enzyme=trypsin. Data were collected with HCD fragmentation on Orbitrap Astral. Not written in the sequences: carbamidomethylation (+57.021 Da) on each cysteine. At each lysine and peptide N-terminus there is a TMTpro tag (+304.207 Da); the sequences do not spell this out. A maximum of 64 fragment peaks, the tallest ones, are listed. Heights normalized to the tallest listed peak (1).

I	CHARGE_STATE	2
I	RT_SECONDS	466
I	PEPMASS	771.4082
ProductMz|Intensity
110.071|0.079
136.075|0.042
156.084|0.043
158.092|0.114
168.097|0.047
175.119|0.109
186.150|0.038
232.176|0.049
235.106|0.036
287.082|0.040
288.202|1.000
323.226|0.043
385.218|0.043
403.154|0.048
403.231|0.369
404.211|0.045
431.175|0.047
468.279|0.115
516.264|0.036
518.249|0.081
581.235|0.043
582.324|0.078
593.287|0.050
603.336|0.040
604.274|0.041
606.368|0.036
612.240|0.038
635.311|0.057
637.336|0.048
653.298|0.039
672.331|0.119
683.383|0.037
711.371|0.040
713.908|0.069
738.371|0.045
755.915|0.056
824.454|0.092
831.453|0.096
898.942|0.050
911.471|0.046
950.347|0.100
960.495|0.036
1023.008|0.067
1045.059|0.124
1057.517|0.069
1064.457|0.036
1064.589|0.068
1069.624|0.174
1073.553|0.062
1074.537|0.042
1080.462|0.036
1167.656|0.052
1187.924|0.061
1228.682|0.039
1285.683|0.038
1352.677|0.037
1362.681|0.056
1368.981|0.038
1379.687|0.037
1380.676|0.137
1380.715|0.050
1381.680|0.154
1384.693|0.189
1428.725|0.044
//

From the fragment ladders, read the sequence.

Precursor m/z = 771.4082, charge = 2+, neutral mass = 1540.802 Da.

Here is the y series, read from the C-terminus and starting from water plus a proton (19.018):
y1 175.119: +156.101 = R
y2 288.202: +113.083 = L/I
y3 403.231: +115.029 = D
y4 518.249: +115.018 = D
y? 831.453: +313.204 = residues left unassigned
y? 960.495: +129.042 = E
y? 1074.537: +114.042 = N
Last y ion to MH+: 467.27 = Y with the terminal +304.21

The b series goes from the N-terminus, and its starting value is a proton (1.007):
b1 468.279: +467.272 = Y with the terminal +304.21
b2 582.324: +114.045 = N
b3 711.371: +129.047 = E
b4 824.454: +113.083 = L/I
b5 911.471: +87.017 = S

Across the two ladders, b 911.471 to the complement of y 518.249: 113.10 = L/I

Peptide match YNELSLDDIR; calc. mass 1540.806 Da. The mass differences alone cannot distinguish L from I.

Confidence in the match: 99%
Fragment assignments: y1+ 175.119, y2+ 288.202, y3+ 403.231, y4+ 518.249, y7+ 831.453, y8+ 960.495, y9+ 1074.537, b1+ 468.279, b2+ 582.324, b3+ 711.371, b4+ 824.454, b5+ 911.471, y1-NH3+ 158.092, y3-H2O+ 385.218, y9-NH3+ 1057.517, SLDD internal 431.175, Y immonium 136.075